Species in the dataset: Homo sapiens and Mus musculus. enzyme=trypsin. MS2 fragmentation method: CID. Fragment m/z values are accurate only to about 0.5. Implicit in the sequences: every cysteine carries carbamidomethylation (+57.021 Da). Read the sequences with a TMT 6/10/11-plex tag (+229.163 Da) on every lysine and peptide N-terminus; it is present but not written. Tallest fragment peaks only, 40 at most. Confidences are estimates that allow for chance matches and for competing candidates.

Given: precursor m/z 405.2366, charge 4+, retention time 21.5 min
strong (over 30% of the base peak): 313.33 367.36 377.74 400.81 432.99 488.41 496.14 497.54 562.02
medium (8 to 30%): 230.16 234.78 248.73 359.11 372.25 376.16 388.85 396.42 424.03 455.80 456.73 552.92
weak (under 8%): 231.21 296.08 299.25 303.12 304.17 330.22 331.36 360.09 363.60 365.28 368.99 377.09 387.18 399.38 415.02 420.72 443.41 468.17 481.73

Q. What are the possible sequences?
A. EHEEMKK
Confidence: 99%

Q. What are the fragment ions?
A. {"b2^2+": 248.73, "b3^2+": 313.33, "b1": 359.11, "b1 isotope": 360.09, "y2^2+": 367.36, "y1": 376.16, "y1 isotope": 377.09, "b4^2+": 377.74, "precursor-H2O^4+": 400.81, "y3^2+": 432.99, "a2": 468.17, "b2": 496.14, "y4^2+": 497.54, "y5-H2O^2+": 552.92, "y5^2+": 562.02}

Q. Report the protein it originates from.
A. Palmdelphin (Palmd, Q3UVT7, Mus musculus), residues 60 to 66.

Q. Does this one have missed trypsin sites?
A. missed=1; after K6.

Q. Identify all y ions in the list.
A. y1, y2, y3, y4 and y5.